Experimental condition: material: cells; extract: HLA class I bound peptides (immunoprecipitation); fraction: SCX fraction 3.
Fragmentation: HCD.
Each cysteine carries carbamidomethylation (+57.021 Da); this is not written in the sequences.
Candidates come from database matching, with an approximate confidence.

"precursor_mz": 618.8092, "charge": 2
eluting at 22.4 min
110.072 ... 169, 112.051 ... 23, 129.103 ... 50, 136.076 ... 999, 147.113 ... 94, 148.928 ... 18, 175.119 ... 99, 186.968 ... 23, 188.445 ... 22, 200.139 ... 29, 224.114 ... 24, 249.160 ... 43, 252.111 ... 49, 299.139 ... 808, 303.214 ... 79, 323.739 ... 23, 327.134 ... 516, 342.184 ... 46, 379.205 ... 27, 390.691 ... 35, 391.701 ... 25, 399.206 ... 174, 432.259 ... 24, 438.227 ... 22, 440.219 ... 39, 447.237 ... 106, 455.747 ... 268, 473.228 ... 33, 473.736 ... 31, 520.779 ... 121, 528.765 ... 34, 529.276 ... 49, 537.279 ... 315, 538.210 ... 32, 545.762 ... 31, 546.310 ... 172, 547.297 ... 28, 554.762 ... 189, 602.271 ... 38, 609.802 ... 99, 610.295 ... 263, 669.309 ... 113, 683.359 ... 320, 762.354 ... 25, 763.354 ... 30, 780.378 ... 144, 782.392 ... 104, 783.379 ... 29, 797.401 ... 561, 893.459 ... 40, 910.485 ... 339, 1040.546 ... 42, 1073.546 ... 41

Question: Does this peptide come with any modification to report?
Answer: No, nothing to report.

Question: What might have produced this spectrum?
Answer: YYINHNERK 99%

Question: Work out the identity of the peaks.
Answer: {"H immonium": 110.072, "y1-18": 129.103, "Y immonium": 136.076, "y1": 147.113, "int NH-28": 224.114, "int NH": 252.111, "a2": 299.139, "y2": 303.214, "b2": 327.134, "y5^2": 342.184, "y6-17^2": 390.691, "y6^2": 399.206, "y3": 432.259, "b3": 440.219, "y7-17^2": 447.237, "y7^2": 455.747, "y8-17^2": 528.765, "y4-17": 529.276, "y8^2": 537.279, "b8^2": 545.762, "parent-18^2": 609.802, "parent-17^2": 610.295, "y5": 683.359, "y6-17": 780.378, "y6": 797.401, "y7-17": 893.459, "y7": 910.485, "y8": 1073.546}

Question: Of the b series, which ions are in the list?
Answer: b2, b3 and b8.